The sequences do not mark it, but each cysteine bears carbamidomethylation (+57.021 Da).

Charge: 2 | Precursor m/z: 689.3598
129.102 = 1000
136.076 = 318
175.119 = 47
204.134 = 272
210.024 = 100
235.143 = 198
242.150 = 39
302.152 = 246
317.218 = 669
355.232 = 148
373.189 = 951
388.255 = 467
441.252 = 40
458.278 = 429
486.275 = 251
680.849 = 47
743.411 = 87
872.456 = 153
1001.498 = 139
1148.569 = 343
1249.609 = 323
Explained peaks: 1148.569 -> y9, 1249.609 -> y10, 872.456 -> y7, 1001.498 -> y8, 743.411 -> y6, 175.119 -> y1, 680.849 -> precursor-17(2+)
Ranked matches:
* KTFEEQLQAQR (prob. 0.99)
Modified residues: none; Molecular formula: C59H96N18O20; Monoisotopic mass: 1376.7048 Da; Error: +0.2 ppm; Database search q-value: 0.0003; Protein match: Probable efflux pump outer membrane protein TtgC (ttgC, Q88N32); Organism: Pseudomonas putida; Observed mass: 1376.705 Da; Order not shown by the fragments: Q6-Q10

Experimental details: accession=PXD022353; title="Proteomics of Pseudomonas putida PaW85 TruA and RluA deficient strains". Material from Pseudomonas putida KT2440 was analysed. Recorded for this sample: strain: PaW85 (KT2440 isogenic); material: whole cells; genotype: rluA deletion; medium: M9 glucose + casamino acids; time: mid-log phase. Enzyme: trypsin. Note that the instrument was LTQ Orbitrap XL.